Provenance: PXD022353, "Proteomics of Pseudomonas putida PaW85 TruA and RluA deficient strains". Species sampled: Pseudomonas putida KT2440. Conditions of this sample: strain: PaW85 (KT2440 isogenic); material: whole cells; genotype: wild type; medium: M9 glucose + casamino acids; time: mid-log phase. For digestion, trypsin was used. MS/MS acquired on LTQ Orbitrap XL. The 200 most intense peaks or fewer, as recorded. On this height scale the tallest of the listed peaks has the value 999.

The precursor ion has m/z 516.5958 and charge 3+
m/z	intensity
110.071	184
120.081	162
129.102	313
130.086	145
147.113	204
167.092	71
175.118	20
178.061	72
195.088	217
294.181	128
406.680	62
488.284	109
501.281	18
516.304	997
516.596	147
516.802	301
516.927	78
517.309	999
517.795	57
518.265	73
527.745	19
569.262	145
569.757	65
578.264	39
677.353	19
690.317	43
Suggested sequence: GHNTHHQIETVFK
Estimated probability: 0.99
Competing matches: none found
Mass error: +1.0 ppm
Bond coverage: 7 of 12
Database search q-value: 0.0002
Explained peaks: 110.071 -> H immonium; 120.081 -> F immonium; 129.102 -> y1-H2O; 130.086 -> y1-NH3; 147.113 -> y1; 167.092 -> a2; 195.088 -> b2; 294.181 -> y2; 406.680 -> b7^2; 501.281 -> y8^2; 516.596 -> p^3; 516.927 -> p^3 isotope; 527.745 -> b9^2; 569.262 -> b10-H2O^2; 578.264 -> b10^2; 677.353 -> y11^2